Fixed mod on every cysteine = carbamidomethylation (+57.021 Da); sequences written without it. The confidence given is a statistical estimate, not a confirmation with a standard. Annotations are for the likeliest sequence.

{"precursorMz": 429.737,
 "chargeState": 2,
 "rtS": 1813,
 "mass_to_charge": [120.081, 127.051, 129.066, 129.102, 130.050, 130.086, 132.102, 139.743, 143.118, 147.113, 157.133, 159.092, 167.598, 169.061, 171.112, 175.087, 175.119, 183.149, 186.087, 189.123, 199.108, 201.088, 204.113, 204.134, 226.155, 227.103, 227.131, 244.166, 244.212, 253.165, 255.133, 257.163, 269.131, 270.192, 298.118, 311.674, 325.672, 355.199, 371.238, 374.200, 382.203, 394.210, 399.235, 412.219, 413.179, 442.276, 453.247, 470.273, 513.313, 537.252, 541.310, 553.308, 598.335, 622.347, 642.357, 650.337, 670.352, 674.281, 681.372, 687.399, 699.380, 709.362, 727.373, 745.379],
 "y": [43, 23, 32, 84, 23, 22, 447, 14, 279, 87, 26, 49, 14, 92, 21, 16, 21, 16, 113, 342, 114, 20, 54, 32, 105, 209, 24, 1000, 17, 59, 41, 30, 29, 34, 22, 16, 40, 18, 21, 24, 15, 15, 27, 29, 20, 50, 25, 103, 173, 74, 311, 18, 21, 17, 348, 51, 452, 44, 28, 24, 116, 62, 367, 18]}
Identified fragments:
| m/z | ion |
|---|---|
| 132.102 | y1 |
| 189.123 | y2 |
| 745.379 | y7 |
| 270.192 | b2 |
| 399.235 | b3 |
| 470.273 | b4 |
| 541.310 | b5 |
| 670.352 | b6 |
| 727.373 | b7 |
| 171.112 | y2-H2O |
| 253.165 | b2-NH3 |
| 453.247 | b4-NH3 |
| 709.362 | b7-H2O |
| 371.238 | a3 |
| 442.276 | a4 |
| 513.313 | a5 |
| 642.357 | a6 |
| 699.380 | a7 |
Best hit: LREAAEGL
Match probability: 0.99
Calculated monoisotopic mass: 857.4607 Da | Matched intensity: 49% | Backbone bonds with an ion: 7 of 7 | Termini: one end was not made by the enzyme | Stretches of unproven order: none

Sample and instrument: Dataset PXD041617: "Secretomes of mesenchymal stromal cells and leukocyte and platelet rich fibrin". The sample under study is from Homo sapiens. Peptides were produced with trypsin as the protease. Precursors were fragmented using HCD; instrument: LTQ Orbitrap Elite.